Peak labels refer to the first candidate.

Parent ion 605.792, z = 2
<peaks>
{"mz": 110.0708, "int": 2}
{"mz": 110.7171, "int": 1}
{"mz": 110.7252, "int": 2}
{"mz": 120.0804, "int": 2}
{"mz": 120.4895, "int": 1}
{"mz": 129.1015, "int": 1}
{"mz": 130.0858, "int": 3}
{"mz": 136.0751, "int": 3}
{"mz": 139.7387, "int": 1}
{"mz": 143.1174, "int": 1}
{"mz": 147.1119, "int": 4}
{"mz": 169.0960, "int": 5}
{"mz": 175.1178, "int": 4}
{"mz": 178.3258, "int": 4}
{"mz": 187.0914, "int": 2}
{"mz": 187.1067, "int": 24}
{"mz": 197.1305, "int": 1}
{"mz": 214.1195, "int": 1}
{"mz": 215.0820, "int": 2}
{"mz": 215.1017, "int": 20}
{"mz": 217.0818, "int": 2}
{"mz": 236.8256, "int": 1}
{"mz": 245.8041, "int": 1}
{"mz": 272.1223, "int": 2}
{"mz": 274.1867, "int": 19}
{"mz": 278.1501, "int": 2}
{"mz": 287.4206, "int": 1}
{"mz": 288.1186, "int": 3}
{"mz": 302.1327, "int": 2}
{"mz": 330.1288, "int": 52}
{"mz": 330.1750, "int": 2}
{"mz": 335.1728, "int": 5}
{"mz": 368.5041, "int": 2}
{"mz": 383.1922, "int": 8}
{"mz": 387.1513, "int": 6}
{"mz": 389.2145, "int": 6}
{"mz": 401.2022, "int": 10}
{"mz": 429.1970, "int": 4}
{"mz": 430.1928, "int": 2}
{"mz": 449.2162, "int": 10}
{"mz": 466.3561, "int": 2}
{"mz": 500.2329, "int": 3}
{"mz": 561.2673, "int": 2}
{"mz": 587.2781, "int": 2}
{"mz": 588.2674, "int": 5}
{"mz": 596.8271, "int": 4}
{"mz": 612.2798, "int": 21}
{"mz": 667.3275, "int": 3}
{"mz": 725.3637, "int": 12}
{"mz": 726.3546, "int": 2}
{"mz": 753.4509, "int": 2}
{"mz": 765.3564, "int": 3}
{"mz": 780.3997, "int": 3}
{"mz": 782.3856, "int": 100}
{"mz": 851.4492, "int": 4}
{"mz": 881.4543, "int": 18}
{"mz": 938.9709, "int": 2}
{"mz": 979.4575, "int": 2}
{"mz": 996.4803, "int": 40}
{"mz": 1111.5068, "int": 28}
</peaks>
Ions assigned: 147.1119 y1 +K, 278.1501 y2 +M, 335.1728 y3 +G, 449.2162 y4 +N, 612.2798 y5 +Y, 725.3637 y6 +L, 782.3856 y7 +G, 881.4543 y8 +V, 996.4803 y9 +D, 1111.5068 y10 +D, 215.1017 b2 +VD, 330.1288 b3 +D, 429.1970 b4 +V, 129.1015 y1-H2O, 130.0858 y1-NH3, 765.3564 y7-NH3, 979.4575 y9-NH3, 187.1067 a2, 302.1327 a3, 401.2022 a4, 272.1223 internal DVG, 387.1513 internal DDVG, 136.0751 immonium Y
Suggested sequence: VDDVGLYNGMK
Assignment confidence: 99%
Modified residues: none; Formula: C52H83N13O18S; Calculated mass: 1209.5700 Da; Matched intensity: 77%; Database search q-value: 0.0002; Observed mass: 1209.569 Da; Residues whose order the peaks leave open: none

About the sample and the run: The study's record names Yarrowia lipolytica and Rhodotorula toruloides. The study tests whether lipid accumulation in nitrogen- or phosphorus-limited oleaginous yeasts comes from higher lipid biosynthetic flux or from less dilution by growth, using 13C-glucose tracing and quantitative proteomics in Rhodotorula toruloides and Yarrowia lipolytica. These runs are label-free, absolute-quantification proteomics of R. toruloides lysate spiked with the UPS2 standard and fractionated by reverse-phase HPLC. The sample: strain: IFO0880; material: cells; method: label-free data-dependent acquisition, Orbitrap Fusion Lumos. Protease used: trypsin. Fragmentation was carried out by HCD.